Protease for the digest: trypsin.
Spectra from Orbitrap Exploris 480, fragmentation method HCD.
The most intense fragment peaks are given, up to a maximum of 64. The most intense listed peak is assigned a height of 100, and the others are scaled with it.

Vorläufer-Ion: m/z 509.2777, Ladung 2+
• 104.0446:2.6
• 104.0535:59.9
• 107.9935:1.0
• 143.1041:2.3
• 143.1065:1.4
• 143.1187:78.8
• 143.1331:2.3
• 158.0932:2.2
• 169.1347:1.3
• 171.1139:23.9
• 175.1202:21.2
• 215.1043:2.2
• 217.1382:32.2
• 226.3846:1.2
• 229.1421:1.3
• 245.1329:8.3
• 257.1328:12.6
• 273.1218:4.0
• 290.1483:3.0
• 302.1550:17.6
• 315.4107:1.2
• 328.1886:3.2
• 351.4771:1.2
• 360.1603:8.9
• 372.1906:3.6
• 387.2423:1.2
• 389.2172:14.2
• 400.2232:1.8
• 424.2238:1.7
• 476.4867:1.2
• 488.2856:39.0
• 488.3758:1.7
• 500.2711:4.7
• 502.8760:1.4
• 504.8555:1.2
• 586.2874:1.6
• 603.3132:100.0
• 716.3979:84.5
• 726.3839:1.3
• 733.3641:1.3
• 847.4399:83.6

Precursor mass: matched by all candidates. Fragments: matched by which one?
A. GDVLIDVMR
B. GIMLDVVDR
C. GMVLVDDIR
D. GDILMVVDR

The answer is B.

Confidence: confident
Peak assignments: immonium M 104.0535; a2 143.1187; y1-NH3 158.0932; b2 171.1139; y1 175.1202; internal DV 215.1043; internal IM-CO 217.1382; internal IM 245.1329; y2-NH3 273.1218; y2 290.1483; b3 302.1550; internal LDV 328.1886; internal MLD 360.1603; y3-NH3 372.1906; y3 389.2172; y7^2 424.2238; y4 488.2856; precursor-H2O^2 500.2711; y5-NH3 586.2874; y5 603.3132; y6 716.3979; y7 847.4399